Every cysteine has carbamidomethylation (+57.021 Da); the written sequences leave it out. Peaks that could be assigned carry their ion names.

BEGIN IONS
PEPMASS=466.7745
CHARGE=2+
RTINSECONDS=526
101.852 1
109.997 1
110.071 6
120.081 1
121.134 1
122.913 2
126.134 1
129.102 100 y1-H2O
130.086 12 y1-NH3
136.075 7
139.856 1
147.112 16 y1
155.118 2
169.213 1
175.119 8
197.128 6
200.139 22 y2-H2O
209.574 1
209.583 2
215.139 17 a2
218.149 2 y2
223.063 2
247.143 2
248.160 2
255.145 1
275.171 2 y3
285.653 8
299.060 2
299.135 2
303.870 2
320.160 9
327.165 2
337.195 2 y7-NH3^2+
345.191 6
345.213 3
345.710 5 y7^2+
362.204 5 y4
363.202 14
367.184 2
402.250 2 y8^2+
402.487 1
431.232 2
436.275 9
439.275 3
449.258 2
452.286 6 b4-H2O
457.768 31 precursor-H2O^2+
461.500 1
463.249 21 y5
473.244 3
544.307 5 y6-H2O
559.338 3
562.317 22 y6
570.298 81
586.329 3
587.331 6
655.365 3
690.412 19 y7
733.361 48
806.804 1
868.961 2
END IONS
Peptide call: EIKVTSGAK, 0.99
Chemical formula: C40H73N11O14
Calculated monoisotopic mass: 931.5338 Da
Precursor error: +0.6 ppm
Bonds covered: 8 of 8
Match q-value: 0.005
Taxon: Homo sapiens
Residues whose order the peaks leave open: none

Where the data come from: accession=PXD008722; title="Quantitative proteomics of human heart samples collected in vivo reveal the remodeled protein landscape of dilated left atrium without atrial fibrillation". Origin (species): Homo sapiens. Recorded for this sample: material: right atrium biopsy; clinical group: mitral valve regurgitation; fraction: 4. The enzyme used for digestion was trypsin. Spectra from Q Exactive, fragmentation method HCD.